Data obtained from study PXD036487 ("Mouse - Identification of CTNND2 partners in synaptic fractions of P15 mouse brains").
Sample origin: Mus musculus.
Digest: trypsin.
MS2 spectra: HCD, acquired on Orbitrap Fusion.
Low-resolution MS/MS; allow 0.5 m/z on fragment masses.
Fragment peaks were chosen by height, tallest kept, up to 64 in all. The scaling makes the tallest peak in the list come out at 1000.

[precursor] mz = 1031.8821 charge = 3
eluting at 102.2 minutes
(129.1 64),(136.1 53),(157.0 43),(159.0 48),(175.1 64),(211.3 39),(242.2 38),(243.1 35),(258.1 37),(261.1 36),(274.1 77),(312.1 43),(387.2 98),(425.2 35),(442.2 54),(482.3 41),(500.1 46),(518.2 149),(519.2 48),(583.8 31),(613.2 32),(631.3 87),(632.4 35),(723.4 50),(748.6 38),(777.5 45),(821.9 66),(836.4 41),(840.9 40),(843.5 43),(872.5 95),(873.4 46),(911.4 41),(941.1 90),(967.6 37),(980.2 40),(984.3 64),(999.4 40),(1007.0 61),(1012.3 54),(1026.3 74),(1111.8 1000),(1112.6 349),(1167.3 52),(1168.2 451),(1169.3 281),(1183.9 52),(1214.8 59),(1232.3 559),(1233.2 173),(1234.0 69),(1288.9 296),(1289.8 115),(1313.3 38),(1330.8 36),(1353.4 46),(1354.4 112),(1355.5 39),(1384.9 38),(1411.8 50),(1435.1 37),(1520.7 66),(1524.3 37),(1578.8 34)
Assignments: 175.1: y1, 211.3: y3++, 482.3: y8++, 777.5: y14++, 1111.8: y20++, 1168.2: y21++, 1232.3: y22++, 1288.9: y23++, 1354.4: y24++, 387.2: b4, 518.2: b5, 631.3: b6, 872.5: b8, 1411.8: b13, 157.0: y1-H2O, 500.1: b5-H2O, 613.2: b6-H2O, 941.1: y25+++ or b26+++, 519.2: b5 13C, 632.4: b6 13C, 873.4: b8 13C
Possible peptides:
1. SGELMIKLPLTVEEVASFGEGSRELFVR (90%)
Modifications: none
Elemental formula: C138H225N35O43S
Calculated monoisotopic mass: 3092.6216 Da
Organism: Mus musculus
Order not fixed by the main ion series: S1-L4, P9-E13, V15-E20, G21-L25, F26-V27